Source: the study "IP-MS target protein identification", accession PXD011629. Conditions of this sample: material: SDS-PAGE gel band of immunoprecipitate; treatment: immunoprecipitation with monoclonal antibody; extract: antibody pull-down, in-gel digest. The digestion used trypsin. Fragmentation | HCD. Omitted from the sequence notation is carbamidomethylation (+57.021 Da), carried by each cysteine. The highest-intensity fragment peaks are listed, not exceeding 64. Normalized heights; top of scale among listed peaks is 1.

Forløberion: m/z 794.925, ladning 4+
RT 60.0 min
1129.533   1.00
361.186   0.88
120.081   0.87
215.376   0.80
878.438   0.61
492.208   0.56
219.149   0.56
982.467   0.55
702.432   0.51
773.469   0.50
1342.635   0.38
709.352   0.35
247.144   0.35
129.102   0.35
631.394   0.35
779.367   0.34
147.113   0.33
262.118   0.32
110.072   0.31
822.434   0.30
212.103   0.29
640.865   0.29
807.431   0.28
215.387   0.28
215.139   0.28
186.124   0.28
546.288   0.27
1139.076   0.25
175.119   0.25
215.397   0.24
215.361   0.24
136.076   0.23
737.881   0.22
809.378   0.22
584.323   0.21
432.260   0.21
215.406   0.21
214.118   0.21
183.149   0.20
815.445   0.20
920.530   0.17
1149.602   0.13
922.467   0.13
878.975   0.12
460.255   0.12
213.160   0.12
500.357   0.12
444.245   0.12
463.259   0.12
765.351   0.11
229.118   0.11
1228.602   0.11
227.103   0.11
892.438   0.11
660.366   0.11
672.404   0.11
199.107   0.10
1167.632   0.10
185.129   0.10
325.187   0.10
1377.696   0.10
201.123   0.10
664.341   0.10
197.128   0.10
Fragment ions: 175.12 y1 +R | 500.36 y4 +VLI | 631.39 y5 +M | 702.43 y6 +A | 773.47 y7 +A | 892.44 y17^2 | 463.26 b8^2 | 1167.63 b10 +LE | 584.32 b10^2 | 640.87 b11^2 +L | 110.07 imm. H
ID: KATRPEELLELLGGSHDLDSNQAAMVLIR
Chance of being right: 90%
Other possibilities: -
Molecular formula: C136H230N40O45S
Intensity explained: 16%
Protein match: FAST kinase domain-containing protein 4 (TBRG4, Q969Z0)
Position in protein: 78-106
Protein's organism: Homo sapiens
Order not shown by the fragments: K1-L8, L9-E10, G13-Q22, V26-I28